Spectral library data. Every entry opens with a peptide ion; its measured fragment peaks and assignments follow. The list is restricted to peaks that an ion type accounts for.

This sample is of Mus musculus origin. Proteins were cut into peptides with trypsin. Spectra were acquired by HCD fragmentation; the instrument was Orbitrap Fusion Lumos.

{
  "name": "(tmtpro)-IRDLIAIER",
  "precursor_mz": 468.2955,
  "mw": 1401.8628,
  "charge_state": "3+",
  "data": [
  {"mz": 175.119, "intensity": 100, "label": "y1"},
  {"mz": 488.283, "intensity": 44, "label": "y4"},
  {"mz": 305.215, "intensity": 42, "label": "whole tag"},
  {"mz": 493.820, "intensity": 41, "label": "b6++"},
  {"mz": 601.366, "intensity": 31, "label": "y5"},
  {"mz": 672.401, "intensity": 31, "label": "b3-NH3"},
  {"mz": 714.453, "intensity": 30, "label": "y6"},
  {"mz": 345.217, "intensity": 29, "label": "b3++"},
  {"mz": 829.472, "intensity": 19, "label": "y7"},
  {"mz": 968.553, "intensity": 16, "label": "y8-NH3"},
  {"mz": 785.484, "intensity": 15, "label": "b4-NH3"},
  {"mz": 158.092, "intensity": 15, "label": "y1-NH3"},
  {"mz": 550.364, "intensity": 13, "label": "b7++"},
  {"mz": 417.246, "intensity": 11, "label": "y3"},
  {"mz": 418.299, "intensity": 9, "label": "b1"},
  {"mz": 112.087, "intensity": 9, "label": "imm R-NH3"},
  {"mz": 287.136, "intensity": 8, "label": "y2-NH3"},
  {"mz": 458.299, "intensity": 8, "label": "b5++"}
]
}
Match confidence: 0.99

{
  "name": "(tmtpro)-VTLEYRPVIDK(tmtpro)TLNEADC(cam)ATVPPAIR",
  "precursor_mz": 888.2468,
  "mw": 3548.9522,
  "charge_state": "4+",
  "data": [
  {"mz": 553.346, "intensity": 100, "label": "y5"},
  {"mz": 984.530, "intensity": 50, "label": "y9"},
  {"mz": 745.932, "intensity": 37, "label": "b10++"},
  {"mz": 856.151, "intensity": 34, "label": "b17+++"},
  {"mz": 747.458, "intensity": 33, "label": "b4"},
  {"mz": 175.119, "intensity": 29, "label": "y1"},
  {"mz": 536.319, "intensity": 27, "label": "y5-NH3"},
  {"mz": 753.463, "intensity": 24, "label": "y7"},
  {"mz": 883.990, "intensity": 22, "label": "prec-NH3++++"},
  {"mz": 1099.553, "intensity": 22, "label": "y10"},
  {"mz": 794.129, "intensity": 22, "label": "b15+++"},
  {"mz": 884.239, "intensity": 21, "label": "prec-NH3++++ iso1"},
  {"mz": 1170.595, "intensity": 21, "label": "y11"},
  {"mz": 935.174, "intensity": 19, "label": "y22+++"},
  {"mz": 652.415, "intensity": 18, "label": "y6"},
  {"mz": 966.858, "intensity": 16, "label": "b20+++"},
  {"mz": 404.283, "intensity": 16, "label": "b1"},
  {"mz": 824.506, "intensity": 15, "label": "y8"},
  {"mz": 533.814, "intensity": 15, "label": "b6++"},
  {"mz": 933.174, "intensity": 15, "label": "b19+++"},
  {"mz": 909.496, "intensity": 13, "label": "b18+++"},
  {"mz": 1030.563, "intensity": 13, "label": "y16++"},
  {"mz": 456.293, "intensity": 13, "label": "y4"},
  {"mz": 817.810, "intensity": 12, "label": "b16+++"},
  {"mz": 751.117, "intensity": 11, "label": "b14+++"},
  {"mz": 277.176, "intensity": 10, "label": "y5++"},
  {"mz": 379.234, "intensity": 9, "label": "int PPAI"},
  {"mz": 305.214, "intensity": 9, "label": "whole tag"},
  {"mz": 883.741, "intensity": 9, "label": "prec-H2O++++"},
  {"mz": 1413.679, "intensity": 9, "label": "y13"}
]
}
Match confidence: 0.99